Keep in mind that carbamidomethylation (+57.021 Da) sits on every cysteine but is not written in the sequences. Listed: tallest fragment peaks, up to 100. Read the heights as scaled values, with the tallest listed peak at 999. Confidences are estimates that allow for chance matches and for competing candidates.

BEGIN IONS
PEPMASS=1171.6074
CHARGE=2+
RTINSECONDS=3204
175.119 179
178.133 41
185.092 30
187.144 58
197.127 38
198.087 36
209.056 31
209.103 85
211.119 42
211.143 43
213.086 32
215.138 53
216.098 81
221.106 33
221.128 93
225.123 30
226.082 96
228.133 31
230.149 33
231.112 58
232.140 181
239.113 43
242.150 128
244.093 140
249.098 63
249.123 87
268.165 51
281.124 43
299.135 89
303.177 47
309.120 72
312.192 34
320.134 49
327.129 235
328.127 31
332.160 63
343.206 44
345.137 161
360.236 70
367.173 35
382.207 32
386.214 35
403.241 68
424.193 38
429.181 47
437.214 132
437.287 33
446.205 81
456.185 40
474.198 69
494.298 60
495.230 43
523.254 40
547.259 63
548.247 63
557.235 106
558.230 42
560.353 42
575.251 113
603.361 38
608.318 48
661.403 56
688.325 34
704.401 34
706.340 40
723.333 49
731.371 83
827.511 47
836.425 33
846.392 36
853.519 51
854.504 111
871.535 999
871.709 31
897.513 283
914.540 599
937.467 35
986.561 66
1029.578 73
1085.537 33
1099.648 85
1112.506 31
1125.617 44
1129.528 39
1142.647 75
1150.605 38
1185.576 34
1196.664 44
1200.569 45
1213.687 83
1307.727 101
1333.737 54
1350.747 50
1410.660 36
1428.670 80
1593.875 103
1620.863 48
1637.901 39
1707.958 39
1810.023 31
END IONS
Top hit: ENTFTLGTQHALDPLTTVK(+43.01)GR (70%)
Neutral mass: 2341.200 Da
Annotated peaks:
y(8)	914.540
y(8)-NH3	897.513
b(3)-H2O	327.129
y(2)	232.140
y(1)	175.119
b(3)	345.137
b(2)	244.093
int HALD	437.214
b(5)-H2O	575.251
b(2)-H2O	226.082
y(11)	1213.687
a(2)	216.098
b(13)	1428.670
y(10)	1142.647
y(9)	1029.578
b(4)-H2O	474.198
y(3)	403.241
y(12)	1350.747
b(11)	1200.569
y(10)-NH3	1125.617
y(11)-NH3	1196.664
b(6)	706.340
b(10)	1129.528
y(5)	603.361
int GTQH	424.193
b(13)-H2O	1410.660
b(8)-H2O	846.392
int TQH	367.173
y(3)-NH3	386.214
int PLT	312.192
y(6)	704.401
b(6)-H2O	688.325
b(10)-NH3	1112.506

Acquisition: Enzymatic digestion was performed using trypsin. Ion dissociation was performed by HCD.